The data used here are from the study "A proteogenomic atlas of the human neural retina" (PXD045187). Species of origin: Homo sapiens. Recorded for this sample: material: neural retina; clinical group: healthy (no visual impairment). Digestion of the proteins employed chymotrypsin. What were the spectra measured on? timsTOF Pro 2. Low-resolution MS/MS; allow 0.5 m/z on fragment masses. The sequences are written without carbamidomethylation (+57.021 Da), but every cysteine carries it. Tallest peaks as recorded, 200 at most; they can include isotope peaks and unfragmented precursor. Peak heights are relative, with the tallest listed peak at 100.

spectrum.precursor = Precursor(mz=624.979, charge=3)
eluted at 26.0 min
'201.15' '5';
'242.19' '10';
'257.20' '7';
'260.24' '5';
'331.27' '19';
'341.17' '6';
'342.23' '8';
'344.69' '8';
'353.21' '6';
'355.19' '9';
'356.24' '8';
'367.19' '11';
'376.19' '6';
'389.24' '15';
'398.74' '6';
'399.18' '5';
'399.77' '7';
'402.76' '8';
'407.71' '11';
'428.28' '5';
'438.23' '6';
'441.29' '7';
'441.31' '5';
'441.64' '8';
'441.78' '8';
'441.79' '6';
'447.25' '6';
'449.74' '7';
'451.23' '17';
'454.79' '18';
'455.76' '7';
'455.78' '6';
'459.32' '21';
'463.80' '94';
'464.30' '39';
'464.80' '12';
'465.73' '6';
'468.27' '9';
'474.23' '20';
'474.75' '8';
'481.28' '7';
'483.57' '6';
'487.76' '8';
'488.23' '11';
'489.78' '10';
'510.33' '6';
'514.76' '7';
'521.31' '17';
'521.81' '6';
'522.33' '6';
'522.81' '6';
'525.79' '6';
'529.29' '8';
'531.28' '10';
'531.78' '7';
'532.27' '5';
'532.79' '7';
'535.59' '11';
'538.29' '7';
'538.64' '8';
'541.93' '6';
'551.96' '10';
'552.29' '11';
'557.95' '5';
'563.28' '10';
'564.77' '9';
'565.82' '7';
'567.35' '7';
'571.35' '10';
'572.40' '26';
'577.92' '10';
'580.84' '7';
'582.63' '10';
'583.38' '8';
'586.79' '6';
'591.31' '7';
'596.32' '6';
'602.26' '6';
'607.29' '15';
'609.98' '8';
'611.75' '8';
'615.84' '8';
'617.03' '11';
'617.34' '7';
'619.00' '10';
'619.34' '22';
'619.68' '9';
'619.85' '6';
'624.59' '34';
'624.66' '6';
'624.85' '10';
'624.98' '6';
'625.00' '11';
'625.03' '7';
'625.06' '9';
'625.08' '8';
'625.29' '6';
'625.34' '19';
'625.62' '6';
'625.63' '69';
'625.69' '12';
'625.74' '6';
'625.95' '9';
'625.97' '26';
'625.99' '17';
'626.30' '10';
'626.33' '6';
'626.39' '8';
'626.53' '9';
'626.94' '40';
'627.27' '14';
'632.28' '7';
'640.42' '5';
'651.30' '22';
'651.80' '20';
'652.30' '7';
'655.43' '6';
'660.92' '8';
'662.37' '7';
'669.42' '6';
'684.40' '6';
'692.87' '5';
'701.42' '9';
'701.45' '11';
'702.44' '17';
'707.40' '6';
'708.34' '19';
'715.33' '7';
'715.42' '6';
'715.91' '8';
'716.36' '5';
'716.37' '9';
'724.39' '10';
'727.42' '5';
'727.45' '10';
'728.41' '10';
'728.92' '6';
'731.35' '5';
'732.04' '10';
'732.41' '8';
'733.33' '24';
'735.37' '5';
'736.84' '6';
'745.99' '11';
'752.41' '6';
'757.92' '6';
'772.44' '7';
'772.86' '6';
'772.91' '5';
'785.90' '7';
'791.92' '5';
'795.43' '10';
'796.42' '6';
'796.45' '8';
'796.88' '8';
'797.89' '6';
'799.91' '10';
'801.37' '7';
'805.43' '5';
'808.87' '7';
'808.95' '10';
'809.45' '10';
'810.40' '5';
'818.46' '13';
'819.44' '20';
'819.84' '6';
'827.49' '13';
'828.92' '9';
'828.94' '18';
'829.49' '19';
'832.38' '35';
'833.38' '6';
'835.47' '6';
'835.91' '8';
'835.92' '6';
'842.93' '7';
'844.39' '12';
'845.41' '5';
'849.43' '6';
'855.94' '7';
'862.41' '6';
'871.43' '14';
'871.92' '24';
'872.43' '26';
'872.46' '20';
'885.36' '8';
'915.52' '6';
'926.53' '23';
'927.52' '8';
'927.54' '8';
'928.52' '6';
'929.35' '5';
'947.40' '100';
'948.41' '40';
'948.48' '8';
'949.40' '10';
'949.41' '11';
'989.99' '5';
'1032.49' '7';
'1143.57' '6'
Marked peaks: [(947.40, "b9"), (463.80, "y8(2+)"), (948.41, "b9 isotope"), (832.38, "b8"), (572.40, "y5"), (733.33, "b7"), (926.53, "y8"), (651.30, "b12(2+)"), (459.32, "y4"), (474.23, "b9(2+)"), (331.27, "y3"), (829.49, "y7"), (828.94, "y15(2+)"), (521.31, "y9(2+)"), (871.43, "b16(2+)"), (701.45, "y6"), (488.23, "b4"), (367.19, "b7(2+)"), (927.52, "y8 isotope"), (632.28, "b6"), (833.38, "b8 isotope")]
Interpretation: DTDRSGTVDPQELQKAL
Probability correct: 99%
Alternative assignments: none close
Modified residues: none
Elemental formula: C77H129N23O31
Theoretical neutral mass: 1871.9225 Da
Precursor neutral mass: 1871.915 Da
Order not shown by the fragments: D1-T2, D3-R4, S5-G6, K15-A16